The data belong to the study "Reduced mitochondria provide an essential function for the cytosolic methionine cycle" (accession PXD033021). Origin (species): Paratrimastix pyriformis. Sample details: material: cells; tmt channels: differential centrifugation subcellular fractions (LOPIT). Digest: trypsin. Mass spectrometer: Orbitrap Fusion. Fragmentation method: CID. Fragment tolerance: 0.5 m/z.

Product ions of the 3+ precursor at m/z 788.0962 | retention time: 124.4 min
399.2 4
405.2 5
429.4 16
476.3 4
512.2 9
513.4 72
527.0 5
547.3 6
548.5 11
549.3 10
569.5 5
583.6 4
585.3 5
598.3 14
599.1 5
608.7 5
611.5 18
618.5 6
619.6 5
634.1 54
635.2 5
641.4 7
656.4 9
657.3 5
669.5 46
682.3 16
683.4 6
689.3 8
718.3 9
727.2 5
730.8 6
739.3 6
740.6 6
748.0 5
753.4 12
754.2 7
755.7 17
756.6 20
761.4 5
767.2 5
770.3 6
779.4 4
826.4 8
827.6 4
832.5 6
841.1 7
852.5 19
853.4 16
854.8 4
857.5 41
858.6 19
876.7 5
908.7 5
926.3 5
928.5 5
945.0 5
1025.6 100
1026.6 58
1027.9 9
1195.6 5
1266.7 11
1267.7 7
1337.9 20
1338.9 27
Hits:
1) VALDIVAGLTQGGAAPAPAAAAATER	very high, 99%
Modifications: none; Formula: C102H172N30O34; Mass error: +0.7 ppm; Bond coverage: 17 of 25; From protein: NAD(P) transhydrogenase, mitochondrial (PAPYR_8461, B0F474); Protein's organism: Paratrimastix pyriformis; Precursor neutral mass: 2361.267 Da; Order not fixed by the main ion series: V1-D4, T10-Q11, P18-A19, T24-R26
Fragment matches:
399.2	b4
405.2	y3
429.4	y9^2
476.3	y4
512.2	b5
513.4	y11^2
547.3	y5
549.3	y12^2
598.3	b13^2
611.5	b6
618.5	y6
634.1	b14^2
641.4	y15^2
669.5	b15^2
682.3	b7
683.4	b7 isotope
689.3	y7
718.3	b16^2
739.3	b8
753.4	b17^2
755.7	y17^2
841.1	y19^2
852.5	b9
857.5	y9
858.6	y9 isotope
876.7	y20^2
908.7	b21^2
926.3	y21^2
928.5	y10
1025.6	y11
1026.6	y11 isotope
1195.6	b13
1266.7	b14
1267.7	b14 isotope
1337.9	b15